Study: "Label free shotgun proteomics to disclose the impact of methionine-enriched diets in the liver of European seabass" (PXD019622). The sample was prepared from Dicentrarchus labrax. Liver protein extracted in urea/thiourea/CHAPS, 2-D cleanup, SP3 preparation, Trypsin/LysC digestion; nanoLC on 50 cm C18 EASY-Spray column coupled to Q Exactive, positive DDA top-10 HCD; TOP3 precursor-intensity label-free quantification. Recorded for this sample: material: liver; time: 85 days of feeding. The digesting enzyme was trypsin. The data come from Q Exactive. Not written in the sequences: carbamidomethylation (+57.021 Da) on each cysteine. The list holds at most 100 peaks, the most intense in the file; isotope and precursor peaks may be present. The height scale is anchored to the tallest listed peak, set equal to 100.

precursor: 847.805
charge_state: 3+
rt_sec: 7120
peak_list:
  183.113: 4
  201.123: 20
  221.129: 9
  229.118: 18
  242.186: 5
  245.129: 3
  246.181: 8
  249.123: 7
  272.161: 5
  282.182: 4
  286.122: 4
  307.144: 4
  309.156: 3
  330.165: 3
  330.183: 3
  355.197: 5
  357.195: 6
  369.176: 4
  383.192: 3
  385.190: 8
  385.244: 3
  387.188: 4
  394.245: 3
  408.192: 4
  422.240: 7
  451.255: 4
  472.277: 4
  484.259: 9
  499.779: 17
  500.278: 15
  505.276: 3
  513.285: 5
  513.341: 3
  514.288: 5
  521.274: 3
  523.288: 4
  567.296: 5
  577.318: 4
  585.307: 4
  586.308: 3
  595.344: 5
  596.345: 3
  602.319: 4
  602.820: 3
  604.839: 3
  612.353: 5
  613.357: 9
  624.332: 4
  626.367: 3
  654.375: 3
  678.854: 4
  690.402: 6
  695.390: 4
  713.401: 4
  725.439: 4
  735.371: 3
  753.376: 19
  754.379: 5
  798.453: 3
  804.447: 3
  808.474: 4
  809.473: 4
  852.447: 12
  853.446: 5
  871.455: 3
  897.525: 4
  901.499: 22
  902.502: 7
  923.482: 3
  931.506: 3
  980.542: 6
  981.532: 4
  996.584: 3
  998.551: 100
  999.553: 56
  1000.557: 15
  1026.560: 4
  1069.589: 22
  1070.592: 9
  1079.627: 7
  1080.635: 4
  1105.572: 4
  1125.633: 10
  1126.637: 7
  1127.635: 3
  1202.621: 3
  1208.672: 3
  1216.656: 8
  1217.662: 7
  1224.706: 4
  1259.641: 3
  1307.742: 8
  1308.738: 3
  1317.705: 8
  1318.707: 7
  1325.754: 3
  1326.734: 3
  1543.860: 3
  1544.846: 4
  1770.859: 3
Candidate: VETGILKPGMVVTFAPPNLTTEVK - 0.99
Modified residues: none | Theoretical neutral mass: 2540.3924 Da | Bond coverage: 16 of 23 | From protein: Tr-type G domain-containing protein (LOC127358272, A0A8C4FBU1) | Protein positions: 267-290 | Organism: Dicentrarchus labrax | Precursor neutral mass: 2540.393 Da
Peak labels:
201.123: a2
221.129: internal-TF-CO
229.118: b2
242.186: internal-LK
246.181: y2
249.123: internal-TF
272.161: internal-TGI
286.122: internal-PGM
309.156: internal-PPN
330.165: b3
330.183: internal-MVV
369.176: b4-H2O
385.190: internal-PGMV
385.244: internal-TGIL
387.188: b4
422.240: internal-PPNL
451.255: y8++
484.259: internal-PGMVV
499.779: y9++
500.278: y9++ isotope
505.276: b10-NH3++
523.288: internal-PPNLT
577.318: y5
585.307: internal-PGMVVT
586.308: internal-PGMVVT isotope
595.344: b6-H2O
596.345: b6-H2O isotope
613.357: b6
624.332: internal-PPNLTT
654.375: b13-H2O++
690.402: y6
804.447: y7
852.447: y16++
901.499: y8
902.502: y8 isotope
980.542: y9-H2O
981.532: y9-NH3
998.551: y9
999.553: y9 isotope
1000.557: y9 2nd isotope
1026.560: b10
1069.589: y10
1070.592: y10 isotope
1125.633: b11
1126.637: b11 isotope
1127.635: b11 2nd isotope
1216.656: y11
1217.662: y11 isotope
1224.706: b12
1307.742: b13-H2O
1308.738: b13-H2O isotope
1317.705: y12
1318.707: y12 isotope
1325.754: b13
1543.860: b15